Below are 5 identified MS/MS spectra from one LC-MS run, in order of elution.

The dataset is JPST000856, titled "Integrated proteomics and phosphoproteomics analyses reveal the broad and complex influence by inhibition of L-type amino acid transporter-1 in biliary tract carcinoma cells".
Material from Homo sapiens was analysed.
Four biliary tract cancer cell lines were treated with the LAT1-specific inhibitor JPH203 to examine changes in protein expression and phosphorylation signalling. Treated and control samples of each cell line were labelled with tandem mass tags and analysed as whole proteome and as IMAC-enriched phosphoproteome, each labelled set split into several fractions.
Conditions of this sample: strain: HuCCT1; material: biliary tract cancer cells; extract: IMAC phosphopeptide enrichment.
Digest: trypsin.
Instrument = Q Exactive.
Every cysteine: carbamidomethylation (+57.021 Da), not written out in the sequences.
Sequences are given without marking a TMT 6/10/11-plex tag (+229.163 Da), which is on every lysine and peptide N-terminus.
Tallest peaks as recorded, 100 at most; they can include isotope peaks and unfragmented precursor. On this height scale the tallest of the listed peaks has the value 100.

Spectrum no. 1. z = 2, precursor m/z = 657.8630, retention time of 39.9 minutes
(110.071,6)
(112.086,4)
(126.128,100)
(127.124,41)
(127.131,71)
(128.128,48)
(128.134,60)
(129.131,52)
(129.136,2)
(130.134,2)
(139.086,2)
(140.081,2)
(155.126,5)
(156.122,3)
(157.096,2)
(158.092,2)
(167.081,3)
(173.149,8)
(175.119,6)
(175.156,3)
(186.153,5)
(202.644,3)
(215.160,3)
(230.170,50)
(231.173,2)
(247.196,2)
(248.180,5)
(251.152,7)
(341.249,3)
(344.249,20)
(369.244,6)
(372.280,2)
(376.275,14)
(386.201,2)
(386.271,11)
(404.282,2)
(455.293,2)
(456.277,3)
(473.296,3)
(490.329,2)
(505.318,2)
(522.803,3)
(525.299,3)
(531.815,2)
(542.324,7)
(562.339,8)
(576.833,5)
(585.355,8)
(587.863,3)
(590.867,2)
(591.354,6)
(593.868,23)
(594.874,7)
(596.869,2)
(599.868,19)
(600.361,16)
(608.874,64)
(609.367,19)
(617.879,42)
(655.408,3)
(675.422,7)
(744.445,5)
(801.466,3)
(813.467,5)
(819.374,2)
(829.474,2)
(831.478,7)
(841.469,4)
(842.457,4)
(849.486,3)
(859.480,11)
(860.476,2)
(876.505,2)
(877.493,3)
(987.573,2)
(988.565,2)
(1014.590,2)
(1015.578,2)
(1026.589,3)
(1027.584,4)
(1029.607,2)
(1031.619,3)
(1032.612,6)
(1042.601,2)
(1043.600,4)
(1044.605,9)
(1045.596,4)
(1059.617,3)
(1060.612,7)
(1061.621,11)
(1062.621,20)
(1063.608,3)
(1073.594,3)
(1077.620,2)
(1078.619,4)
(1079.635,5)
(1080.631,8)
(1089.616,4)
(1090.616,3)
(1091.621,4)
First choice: RSS[Phospho]LGEK, very high, 98%
Calculated mass: 1313.7110 Da; Taxon: Homo sapiens; Order taken from the database: S2-S3
Peak labels: 112.086 is imm(R-NH3) | 126.128 is tag reporter | 127.124 is tag reporter | 127.131 is tag reporter | 128.128 is tag reporter | 128.134 is tag reporter | 129.131 is tag reporter | 129.136 is tag reporter | 130.134 is tag reporter | 230.170 is tag ion | 231.173 is tag ion isotope | 376.275 is y1 | 386.271 is b1 | 455.293 is b2-H2O | 456.277 is b2-NH3 | 505.318 is y2 | 542.324 is b3-H3PO4 | 562.339 is y3 | 608.874 is parent-H3PO4^2 | 655.408 is b4-H3PO4 | 675.422 is y4 | 744.445 is y5-H3PO4 | 831.478 is y6-H3PO4 | 841.469 is b6-H3PO4

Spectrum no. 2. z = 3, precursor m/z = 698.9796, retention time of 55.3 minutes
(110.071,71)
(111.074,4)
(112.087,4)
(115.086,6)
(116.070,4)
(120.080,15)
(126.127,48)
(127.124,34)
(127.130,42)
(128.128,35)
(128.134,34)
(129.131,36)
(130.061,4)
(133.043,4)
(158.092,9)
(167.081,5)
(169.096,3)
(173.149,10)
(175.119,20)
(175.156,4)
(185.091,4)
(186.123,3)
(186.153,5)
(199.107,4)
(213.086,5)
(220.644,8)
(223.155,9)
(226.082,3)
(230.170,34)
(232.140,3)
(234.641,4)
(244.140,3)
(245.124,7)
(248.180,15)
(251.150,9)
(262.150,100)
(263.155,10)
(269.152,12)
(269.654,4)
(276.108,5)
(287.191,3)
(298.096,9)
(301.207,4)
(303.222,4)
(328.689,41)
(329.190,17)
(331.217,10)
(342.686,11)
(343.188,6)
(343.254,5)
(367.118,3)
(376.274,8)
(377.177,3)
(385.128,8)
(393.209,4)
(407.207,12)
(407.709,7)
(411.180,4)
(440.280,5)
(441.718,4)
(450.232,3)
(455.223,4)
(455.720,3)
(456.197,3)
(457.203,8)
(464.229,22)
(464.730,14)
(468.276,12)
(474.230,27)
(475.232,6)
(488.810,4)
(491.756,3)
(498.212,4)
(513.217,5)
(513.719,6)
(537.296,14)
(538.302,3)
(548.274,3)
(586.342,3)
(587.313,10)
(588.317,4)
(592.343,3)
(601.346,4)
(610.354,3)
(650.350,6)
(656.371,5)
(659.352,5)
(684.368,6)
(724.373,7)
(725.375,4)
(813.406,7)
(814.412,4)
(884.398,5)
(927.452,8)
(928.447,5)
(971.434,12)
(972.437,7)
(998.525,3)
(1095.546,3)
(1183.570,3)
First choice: THS[Phospho]FENVSCHLPDSR, very high, 99%
Calculated mass: 2093.9193 Da; Taxon: Homo sapiens; Order taken from the database: S3-E5
Peak labels: 110.071 is imm(H) | 111.074 is imm(H) isotope | 112.087 is imm(R-NH3) | 120.080 is imm(F) | 126.127 is tag reporter | 127.124 is tag reporter | 127.130 is tag reporter | 128.128 is tag reporter | 128.134 is tag reporter | 129.131 is tag reporter | 133.043 is imm(C(cam)) | 158.092 is y1-NH3 | 175.119 is y1 | 185.091 is internal PD-CO | 213.086 is internal PD | 223.155 is internal HL-CO | 230.170 is tag ion | 234.641 is b2^2 | 244.140 is y2-H2O | 245.124 is y2-NH3 | 251.150 is internal HL | 262.150 is y2 | 263.155 is y2 isotope | 269.152 is b3-H3PO4^2 | 269.654 is b3-H3PO4^2 isotope | 298.096 is internal CH | 303.222 is a1 | 331.217 is b1 | 342.686 is b4-H3PO4^2 | 343.188 is b4-H3PO4^2 isotope | 367.118 is internal SCH-H2O | 377.177 is y3 | 385.128 is internal SCH | 407.207 is b5-H3PO4^2 | 407.709 is b5-H3PO4^2 isotope | 411.180 is internal CHL | 440.280 is a2 | 456.197 is b5^2 | 457.203 is y4-NH3 | 464.229 is b6-H3PO4^2 | 464.730 is b6-H3PO4^2 isotope | 468.276 is b2 | 474.230 is y4 | 475.232 is y4 isotope | 498.212 is internal SCHL | 513.217 is b6^2 | 513.719 is b6^2 isotope | 537.296 is b3-H3PO4 | 538.302 is b3-H3PO4 isotope | 587.313 is y5 | 588.317 is y5 isotope | 684.368 is b4-H3PO4 | 724.373 is y6 | 725.375 is y6 isotope | 813.406 is b5-H3PO4 | 814.412 is b5-H3PO4 isotope | 884.398 is y7 | 927.452 is b6-H3PO4 | 971.434 is y8 | 972.437 is y8 isotope

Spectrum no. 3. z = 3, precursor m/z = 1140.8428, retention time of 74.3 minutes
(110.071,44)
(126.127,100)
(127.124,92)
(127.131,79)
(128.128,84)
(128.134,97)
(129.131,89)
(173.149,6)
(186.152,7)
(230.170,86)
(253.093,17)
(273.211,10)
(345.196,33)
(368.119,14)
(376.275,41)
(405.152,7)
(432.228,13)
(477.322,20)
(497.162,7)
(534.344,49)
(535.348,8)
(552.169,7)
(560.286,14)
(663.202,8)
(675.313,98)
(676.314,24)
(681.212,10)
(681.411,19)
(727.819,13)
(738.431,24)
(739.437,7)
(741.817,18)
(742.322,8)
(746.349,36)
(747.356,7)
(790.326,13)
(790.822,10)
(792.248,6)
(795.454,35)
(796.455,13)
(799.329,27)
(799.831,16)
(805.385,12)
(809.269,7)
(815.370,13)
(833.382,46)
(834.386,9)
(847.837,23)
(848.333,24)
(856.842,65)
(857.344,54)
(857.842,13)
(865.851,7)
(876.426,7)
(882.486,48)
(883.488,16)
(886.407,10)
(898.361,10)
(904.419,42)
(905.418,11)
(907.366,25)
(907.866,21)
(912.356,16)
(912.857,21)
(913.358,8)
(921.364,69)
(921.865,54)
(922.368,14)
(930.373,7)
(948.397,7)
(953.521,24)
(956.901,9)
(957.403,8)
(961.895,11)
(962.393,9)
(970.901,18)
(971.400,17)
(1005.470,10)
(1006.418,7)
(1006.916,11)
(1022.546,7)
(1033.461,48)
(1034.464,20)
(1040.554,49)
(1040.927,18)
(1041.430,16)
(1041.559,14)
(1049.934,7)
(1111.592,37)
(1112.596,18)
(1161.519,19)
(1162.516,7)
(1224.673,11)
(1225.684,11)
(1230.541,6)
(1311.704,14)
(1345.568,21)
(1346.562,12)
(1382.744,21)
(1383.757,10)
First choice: DSQDASAEQS[Phospho]DHDDEVASLASASGGFGTK, very high, 99%
Calculated mass: 3419.5044 Da; Taxon: Homo sapiens; Order taken from the database: S10-V16
Peak labels: 110.071 is imm(H) | 126.127 is tag reporter | 127.124 is tag reporter | 127.131 is tag reporter | 128.128 is tag reporter | 128.134 is tag reporter | 129.131 is tag reporter | 230.170 is tag ion | 253.093 is internal DH | 345.196 is b1 | 368.119 is internal DHD | 376.275 is y1 | 432.228 is b2 | 477.322 is y2 | 497.162 is internal HDDE | 534.344 is y3 | 535.348 is y3 isotope | 560.286 is b3 | 675.313 is b4 | 676.314 is b4 isotope | 681.411 is y4 | 738.431 is y5 | 739.437 is y5 isotope | 741.817 is b12-H3PO4^2 | 742.322 is b12-H3PO4^2 isotope | 746.349 is b5 | 747.356 is b5 isotope | 795.454 is y6 | 796.455 is y6 isotope | 799.329 is b13-H3PO4^2 | 799.831 is b13-H3PO4^2 isotope | 805.385 is a6 | 815.370 is b6-H2O | 833.382 is b6 | 834.386 is b6 isotope | 856.842 is b14-H3PO4^2 | 857.344 is b14-H3PO4^2 isotope | 857.842 is b14-H3PO4^2 2nd isotope | 876.426 is a7 | 882.486 is y7 | 883.488 is y7 isotope | 886.407 is b7-H2O | 904.419 is b7 | 905.418 is b7 isotope | 921.364 is b15-H3PO4^2 | 921.865 is b15-H3PO4^2 isotope | 922.368 is b15-H3PO4^2 2nd isotope | 953.521 is y8 | 970.901 is b16-H3PO4^2 | 971.400 is b16-H3PO4^2 isotope | 1005.470 is a8 | 1006.418 is b17-H3PO4^2 | 1006.916 is b17-H3PO4^2 isotope | 1022.546 is y9-H2O | 1033.461 is b8 | 1034.464 is b8 isotope | 1040.554 is y9 | 1041.559 is y9 isotope | 1049.934 is b18-H3PO4^2 | 1111.592 is y10 | 1112.596 is y10 isotope | 1161.519 is b9 | 1162.516 is b9 isotope | 1224.673 is y11 | 1225.684 is y11 isotope | 1230.541 is b10-H3PO4 | 1311.704 is y12 | 1345.568 is b11-H3PO4 | 1346.562 is b11-H3PO4 isotope | 1382.744 is y13 | 1383.757 is y13 isotope

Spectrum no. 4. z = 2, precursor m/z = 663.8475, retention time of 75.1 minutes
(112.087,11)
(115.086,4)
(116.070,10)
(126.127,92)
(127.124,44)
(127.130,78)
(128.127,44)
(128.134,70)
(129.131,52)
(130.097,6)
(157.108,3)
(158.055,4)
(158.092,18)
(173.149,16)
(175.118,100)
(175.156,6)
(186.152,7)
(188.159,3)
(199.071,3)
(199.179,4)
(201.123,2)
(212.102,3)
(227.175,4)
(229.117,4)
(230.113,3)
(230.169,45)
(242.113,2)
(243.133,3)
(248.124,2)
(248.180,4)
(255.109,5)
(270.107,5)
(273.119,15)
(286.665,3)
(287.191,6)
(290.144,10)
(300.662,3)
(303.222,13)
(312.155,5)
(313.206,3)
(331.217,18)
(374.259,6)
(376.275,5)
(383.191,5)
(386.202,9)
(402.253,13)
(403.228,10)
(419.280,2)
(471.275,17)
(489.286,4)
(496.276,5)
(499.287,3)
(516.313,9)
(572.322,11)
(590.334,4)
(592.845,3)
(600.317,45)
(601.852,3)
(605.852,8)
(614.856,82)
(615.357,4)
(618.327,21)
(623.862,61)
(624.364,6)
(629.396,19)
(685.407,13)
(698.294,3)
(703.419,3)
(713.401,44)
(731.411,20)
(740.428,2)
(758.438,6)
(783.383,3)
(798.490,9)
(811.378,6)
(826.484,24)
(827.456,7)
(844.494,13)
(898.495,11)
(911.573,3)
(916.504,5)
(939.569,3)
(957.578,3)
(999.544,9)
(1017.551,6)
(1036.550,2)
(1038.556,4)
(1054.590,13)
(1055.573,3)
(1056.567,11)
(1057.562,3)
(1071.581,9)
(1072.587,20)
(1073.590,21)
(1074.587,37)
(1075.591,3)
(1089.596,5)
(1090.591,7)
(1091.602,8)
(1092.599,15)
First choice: TAS[Phospho]ELLLDR, very high, 99%
Calculated mass: 1325.6795 Da; Taxon: Homo sapiens; Order taken from the database: none
Peak labels: 112.087 is imm(R-NH3) | 126.127 is tag reporter | 127.124 is tag reporter | 127.130 is tag reporter | 128.127 is tag reporter | 128.134 is tag reporter | 129.131 is tag reporter | 157.108 is y1-H2O | 158.092 is y1-NH3 | 175.118 is y1 | 199.179 is internal LL-CO | 201.123 is internal LD-CO | 227.175 is internal LL | 229.117 is internal LD | 230.169 is tag ion | 243.133 is internal EL | 273.119 is y2-NH3 | 290.144 is y2 | 303.222 is a1 | 331.217 is b1 | 374.259 is a2 | 386.202 is y3-NH3 | 402.253 is b2 | 403.228 is y3 | 471.275 is b3-H3PO4 | 499.287 is y4-NH3 | 516.313 is y4 | 600.317 is b4-H3PO4 | 614.856 is parent-H3PO4^2 | 615.357 is parent-H3PO4^2 isotope | 629.396 is y5 | 698.294 is b4 | 713.401 is b5-H3PO4 | 740.428 is y6-H2O | 758.438 is y6 | 783.383 is a5 | 811.378 is b5 | 826.484 is b6-H3PO4 | 827.456 is y7-H3PO4 | 898.495 is y8-H3PO4 | 939.569 is b7-H3PO4 | 1054.590 is b8-H3PO4

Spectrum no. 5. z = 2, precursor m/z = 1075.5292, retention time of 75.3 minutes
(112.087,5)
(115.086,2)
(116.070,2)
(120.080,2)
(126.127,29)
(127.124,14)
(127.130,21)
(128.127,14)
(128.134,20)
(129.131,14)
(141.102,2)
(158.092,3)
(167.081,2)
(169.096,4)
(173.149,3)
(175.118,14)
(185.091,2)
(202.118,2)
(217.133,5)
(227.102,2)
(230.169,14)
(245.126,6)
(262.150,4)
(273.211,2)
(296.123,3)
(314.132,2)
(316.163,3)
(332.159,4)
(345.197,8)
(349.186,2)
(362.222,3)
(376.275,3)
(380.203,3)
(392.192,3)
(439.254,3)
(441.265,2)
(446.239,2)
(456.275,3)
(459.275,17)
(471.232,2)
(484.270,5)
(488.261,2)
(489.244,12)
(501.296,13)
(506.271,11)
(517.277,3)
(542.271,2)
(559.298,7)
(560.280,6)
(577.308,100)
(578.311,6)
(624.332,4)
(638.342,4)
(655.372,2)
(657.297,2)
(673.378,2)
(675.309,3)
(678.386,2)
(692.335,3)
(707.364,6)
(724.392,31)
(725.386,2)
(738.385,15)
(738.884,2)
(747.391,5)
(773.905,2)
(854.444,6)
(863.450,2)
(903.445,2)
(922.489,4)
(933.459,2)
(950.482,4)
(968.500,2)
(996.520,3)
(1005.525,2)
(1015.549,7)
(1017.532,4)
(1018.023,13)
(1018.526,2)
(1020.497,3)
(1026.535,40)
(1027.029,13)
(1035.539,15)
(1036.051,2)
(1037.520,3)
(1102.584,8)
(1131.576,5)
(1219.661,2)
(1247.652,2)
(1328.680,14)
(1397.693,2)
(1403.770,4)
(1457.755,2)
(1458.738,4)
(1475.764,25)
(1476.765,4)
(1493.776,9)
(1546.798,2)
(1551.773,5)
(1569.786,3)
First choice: DRPGS[Phospho]PESPLLDAPFSR, very high, 98%
Calculated mass: 2149.0408 Da; Taxon: Homo sapiens; Order taken from the database: P3-G4, P6-E7, P9-L11, P14-F15
Peak labels: 112.087 is imm(R-NH3) | 120.080 is imm(F) | 126.127 is tag reporter | 127.124 is tag reporter | 127.130 is tag reporter | 128.127 is tag reporter | 128.134 is tag reporter | 129.131 is tag reporter | 141.102 is internal AP-CO | 158.092 is y1-NH3 | 167.081 is internal SP-H2O | 169.096 is internal AP | 175.118 is y1 | 185.091 is internal SP | 227.102 is internal PE | 230.169 is tag ion | 245.126 is y2-NH3 | 262.150 is y2 | 296.123 is internal PES-H2O | 314.132 is internal PES | 316.163 is internal APF | 332.159 is internal PFS | 345.197 is b1 | 392.192 is y3-NH3 | 439.254 is internal PLLD | 484.270 is b2-NH3 | 488.261 is y4-H2O | 489.244 is y4-NH3 | 501.296 is b2 | 506.271 is y4 | 559.298 is y5-H2O | 560.280 is y5-NH3 | 577.308 is y5 | 578.311 is y5 isotope | 624.332 is b10-H3PO4^2 | 638.342 is b4-NH3 | 655.372 is b4 | 675.309 is y6-NH3 | 692.335 is y6 | 724.392 is b5-H3PO4 | 738.385 is b12-H3PO4^2 | 738.884 is b12-H3PO4^2 isotope | 773.905 is b13-H3PO4^2 | 854.444 is y16-H3PO4^2 | 950.482 is b7-H3PO4 | 1015.549 is y9 | 1026.535 is parent-H3PO4^2 | 1027.029 is parent-H3PO4^2 isotope | 1037.520 is b8-H3PO4 | 1102.584 is y10 | 1247.652 is b10-H3PO4 | 1328.680 is y12 | 1397.693 is y13-H3PO4 | 1475.764 is b12-H3PO4 | 1476.765 is b12-H3PO4 isotope | 1546.798 is b13-H3PO4 | 1551.773 is y15-H3PO4